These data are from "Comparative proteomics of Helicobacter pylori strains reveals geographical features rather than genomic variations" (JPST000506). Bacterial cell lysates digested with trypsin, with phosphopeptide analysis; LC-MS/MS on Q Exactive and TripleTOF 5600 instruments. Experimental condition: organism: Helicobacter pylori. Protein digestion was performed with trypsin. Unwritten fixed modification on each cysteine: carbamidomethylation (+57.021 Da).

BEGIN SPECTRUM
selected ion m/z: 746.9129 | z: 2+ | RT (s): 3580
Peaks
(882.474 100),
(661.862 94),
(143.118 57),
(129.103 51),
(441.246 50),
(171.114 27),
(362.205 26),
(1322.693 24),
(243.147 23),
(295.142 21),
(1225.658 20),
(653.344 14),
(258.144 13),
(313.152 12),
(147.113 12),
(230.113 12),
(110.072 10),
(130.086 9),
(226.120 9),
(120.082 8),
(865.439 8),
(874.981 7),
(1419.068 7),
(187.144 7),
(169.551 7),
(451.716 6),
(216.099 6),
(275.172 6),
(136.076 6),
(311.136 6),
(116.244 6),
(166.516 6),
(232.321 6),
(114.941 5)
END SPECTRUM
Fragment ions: y1+ +K at 147.113; y2+ +Q at 275.172; y3+ +S at 362.205; y7+ at 882.474; y10+ +TNK at 1225.658; y11++ +P at 661.862; b2+ +AV at 171.114; y1-H2O+ at 129.103; y1-NH3+ at 130.086; y2-NH3+ at 258.144; y7-NH3+ at 865.439; y11-NH3++ at 653.344; a2+ at 143.118; internal TN at 216.099; internal NK at 243.147; internal PTN-H2O at 295.142; internal PTN at 313.152; internal PTNK at 441.246; F immonium at 120.082; Y immonium at 136.076
Call: AVPTNKPFYLSQK
Probability: 99%
Modifications: none; Formula: C70H109N17O19; Theoretical neutral mass: 1491.8086 Da; Cleavages seen: 6 of 12; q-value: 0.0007; Observed mass: 1491.811 Da